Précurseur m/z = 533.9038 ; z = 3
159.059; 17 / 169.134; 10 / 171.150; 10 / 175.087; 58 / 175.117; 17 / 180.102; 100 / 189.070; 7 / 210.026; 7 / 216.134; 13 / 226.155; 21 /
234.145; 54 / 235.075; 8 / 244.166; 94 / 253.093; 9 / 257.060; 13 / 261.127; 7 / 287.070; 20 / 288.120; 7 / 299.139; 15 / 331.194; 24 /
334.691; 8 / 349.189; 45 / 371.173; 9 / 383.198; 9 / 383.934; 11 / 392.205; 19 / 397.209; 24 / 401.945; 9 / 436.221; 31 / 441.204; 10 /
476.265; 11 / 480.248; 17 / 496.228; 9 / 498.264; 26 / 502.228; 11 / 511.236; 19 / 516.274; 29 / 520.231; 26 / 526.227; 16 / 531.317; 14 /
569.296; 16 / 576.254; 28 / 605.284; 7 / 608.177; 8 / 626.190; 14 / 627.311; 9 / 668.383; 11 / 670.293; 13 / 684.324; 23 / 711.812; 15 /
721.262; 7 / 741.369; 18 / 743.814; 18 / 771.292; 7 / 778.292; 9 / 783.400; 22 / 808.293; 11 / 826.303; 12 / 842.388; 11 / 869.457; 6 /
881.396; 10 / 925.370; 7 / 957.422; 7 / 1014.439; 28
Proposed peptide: LM(+15.99)STHGDSADATYSK, 0.99
Modifications: oxidation on M2
Precursor error: +0.8 ppm
Explained intensity: 26%
Backbone bonds with an ion: 11 of 14
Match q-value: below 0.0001
Precursor neutral mass: 1598.690 Da
Residues the ladder does not order: S3-T4, S8-A9, S14-K15
Identified fragments: 234.145 y2, 576.254 y11++, 1014.439 y10, 498.264 y4, 397.209 y3, 684.324 y6, 743.814 y14++, 480.248 y4-H2O, 569.296 y5, 711.812 y14-CH4SO++, 670.293 y13++, 216.134 y2-H2O, 842.388 y8, 957.422 y9, 288.120 internal DAT, 261.127 b2

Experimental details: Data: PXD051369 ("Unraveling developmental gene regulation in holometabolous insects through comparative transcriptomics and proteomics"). The sample is from Bombyx mori. Conditions of this sample: material: whole animal; time: pupa, day 3 post-pupation; stage: pupa. The digestion used trypsin. Acquisition: HCD on Orbitrap Exploris 480.